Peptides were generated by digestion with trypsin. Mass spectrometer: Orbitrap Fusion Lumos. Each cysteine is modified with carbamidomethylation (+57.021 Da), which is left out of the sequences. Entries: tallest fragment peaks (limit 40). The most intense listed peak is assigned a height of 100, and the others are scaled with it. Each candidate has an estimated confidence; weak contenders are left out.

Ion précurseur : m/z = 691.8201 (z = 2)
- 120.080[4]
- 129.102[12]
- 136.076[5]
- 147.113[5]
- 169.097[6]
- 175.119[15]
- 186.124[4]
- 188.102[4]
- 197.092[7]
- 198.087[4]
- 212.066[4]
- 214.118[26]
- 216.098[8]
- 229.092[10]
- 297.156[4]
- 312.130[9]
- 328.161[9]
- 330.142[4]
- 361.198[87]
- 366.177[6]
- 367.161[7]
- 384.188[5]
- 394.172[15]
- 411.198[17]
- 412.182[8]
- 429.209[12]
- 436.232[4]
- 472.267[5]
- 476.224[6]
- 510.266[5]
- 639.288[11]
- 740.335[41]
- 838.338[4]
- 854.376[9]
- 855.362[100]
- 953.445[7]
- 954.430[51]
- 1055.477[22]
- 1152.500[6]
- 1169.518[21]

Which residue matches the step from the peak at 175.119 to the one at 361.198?
That is a gap of 186.079, so it matches tryptophan (W) (residue mass 186.079).

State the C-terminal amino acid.
Arginine, written R.

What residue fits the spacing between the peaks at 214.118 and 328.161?
The two peaks differ by 114.043; this matches asparagine (N), residue mass 114.043.

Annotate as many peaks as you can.
175.119 → y1 +R
361.198 → y2 +W
476.224 → y3 +D
639.288 → y4 +Y
740.335 → y5 +T
855.362 → y6 +N(deam)
954.430 → y7 +V
1055.477 → y8 +T
1169.518 → y9 +N
214.118 → b2 +VN
328.161 → b3 +N
429.209 → b4 +T
838.338 → y6-NH3
1152.500 → y9-NH3
197.092 → b2-NH3
411.198 → b4-H2O
412.182 → b4-NH3
510.266 → b5-H2O
186.124 → a2
188.102 → internal NT-CO
198.087 → internal NT-H2O
216.098 → internal NT
229.092 → internal NN
312.130 → internal NNT-H2O
330.142 → internal NNT
136.076 → immonium Y

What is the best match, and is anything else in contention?
VNNTVN(deam)TYDWR
Probability: 99%

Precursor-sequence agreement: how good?
By calculation the m/z is 691.8204, which means an error of -0.4 ppm.